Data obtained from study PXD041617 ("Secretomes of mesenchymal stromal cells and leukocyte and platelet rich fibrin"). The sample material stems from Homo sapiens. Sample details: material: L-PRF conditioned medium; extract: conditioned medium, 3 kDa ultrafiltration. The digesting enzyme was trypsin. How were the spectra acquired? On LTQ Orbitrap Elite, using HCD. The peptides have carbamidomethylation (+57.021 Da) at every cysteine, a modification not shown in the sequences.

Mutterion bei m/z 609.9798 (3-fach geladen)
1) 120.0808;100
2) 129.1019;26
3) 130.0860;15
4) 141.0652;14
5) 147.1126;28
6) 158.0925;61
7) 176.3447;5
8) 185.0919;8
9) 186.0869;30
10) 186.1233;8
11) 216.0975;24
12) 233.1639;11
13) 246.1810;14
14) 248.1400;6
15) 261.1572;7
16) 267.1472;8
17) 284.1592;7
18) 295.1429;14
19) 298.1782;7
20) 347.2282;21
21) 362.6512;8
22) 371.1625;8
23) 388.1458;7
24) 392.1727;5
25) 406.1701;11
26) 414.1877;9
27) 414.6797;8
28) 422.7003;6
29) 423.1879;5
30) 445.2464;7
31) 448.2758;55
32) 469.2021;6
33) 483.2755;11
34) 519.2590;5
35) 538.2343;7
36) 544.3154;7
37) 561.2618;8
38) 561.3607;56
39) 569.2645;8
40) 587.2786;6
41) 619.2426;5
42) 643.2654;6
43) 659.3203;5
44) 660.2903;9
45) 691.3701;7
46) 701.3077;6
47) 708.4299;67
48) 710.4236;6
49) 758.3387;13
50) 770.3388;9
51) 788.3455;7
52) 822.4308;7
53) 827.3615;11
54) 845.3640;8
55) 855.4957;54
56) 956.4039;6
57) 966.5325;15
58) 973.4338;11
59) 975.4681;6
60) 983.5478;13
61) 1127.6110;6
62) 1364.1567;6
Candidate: NAGKDTNGSQFFITTVK, very strong
PTMs: none | Calculated monoisotopic mass: 1826.9163 Da | Explained intensity: 80% | Backbone bonds with an ion: 12 of 16 | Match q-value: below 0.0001 | Specificity: one end was not made by the enzyme | Order not shown by the fragments: N1-A2, G3-T6
Identified fragments: y(1) at 147.1126 | y(2) at 246.1810 | y(3) at 347.2282 | y(4) at 448.2758 | y(5) at 561.3607 | y(6) at 708.4299 | y(7) at 855.4957 | y(8) at 983.5478 | y(10) at 1127.6110 | b(2) at 186.0869 | b(6) at 587.2786 | b(8) at 758.3387 | b(9) at 845.3640 | b(9) 2+ at 423.1879 | b(10) at 973.4338 | y(1)-H2O at 129.1019 | y(1)-NH3 at 130.0860 | y(8)-NH3 at 966.5325 | y(8)-H2O 2+ at 483.2755 | b(5)-NH3 at 469.2021 | b(6)-H2O at 569.2645 | b(8)-NH3 2+ at 371.1625 | b(9)-H2O at 827.3615 | b(9)-H2O 2+ at 414.1877 | b(9)-NH3 2+ at 414.6797 | b(10)-NH3 at 956.4039 | a(2) at 158.0925 | int GK at 186.1233 | int TN at 216.0975 | int FI-CO at 233.1639 | int FI at 261.1572 | int FF-CO at 267.1472 | int FF at 295.1429 | int DTNG at 388.1458 | imm F at 120.0808